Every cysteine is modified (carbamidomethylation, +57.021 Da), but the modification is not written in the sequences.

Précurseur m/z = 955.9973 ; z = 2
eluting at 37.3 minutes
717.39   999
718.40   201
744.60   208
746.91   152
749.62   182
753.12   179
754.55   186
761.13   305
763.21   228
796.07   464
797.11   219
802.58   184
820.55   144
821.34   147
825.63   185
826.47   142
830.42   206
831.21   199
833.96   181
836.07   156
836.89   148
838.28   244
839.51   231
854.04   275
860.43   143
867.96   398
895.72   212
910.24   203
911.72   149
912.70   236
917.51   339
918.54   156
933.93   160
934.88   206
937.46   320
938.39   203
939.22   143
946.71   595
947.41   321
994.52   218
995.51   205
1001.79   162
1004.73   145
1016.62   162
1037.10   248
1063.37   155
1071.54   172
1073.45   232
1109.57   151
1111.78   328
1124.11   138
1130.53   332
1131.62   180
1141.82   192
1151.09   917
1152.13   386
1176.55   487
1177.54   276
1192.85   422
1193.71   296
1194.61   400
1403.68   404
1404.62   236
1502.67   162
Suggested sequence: HTAVVSWGGVSIPNSPFR, probability 0.99
Mods: none | Chemical formula: C87H131N25O24 | Monoisotopic mass: 1909.9799 Da | Mass error: +0.1 ppm | Neutral mass: 1909.980 Da | Order taken from the database: H1-V4, S6-W7, P13-R18
Peak labels:
- y6, 717.39
- p-H2O^2, 946.71
- b12-H2O, 1176.55
- y13, 1403.68
- b12, 1194.61
- y8, 917.51
- y11, 1130.53
- b12-H2O 13C, 1177.54
- b8, 838.28
- y13 13C, 1404.62
- y10, 1073.45
- b10, 994.52
- y7, 830.42
- y6 13C, 718.40
- y11 13C, 1131.62
- y9, 1016.62
- y14, 1502.67
- y8 13C, 918.54

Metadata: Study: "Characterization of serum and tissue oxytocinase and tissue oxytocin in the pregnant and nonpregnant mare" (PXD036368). The sample analysed here came from Equus caballus. The sample was digested using trypsin. Measured on Orbitrap Fusion. Fragments were measured at unit resolution, so match them within 0.5 m/z.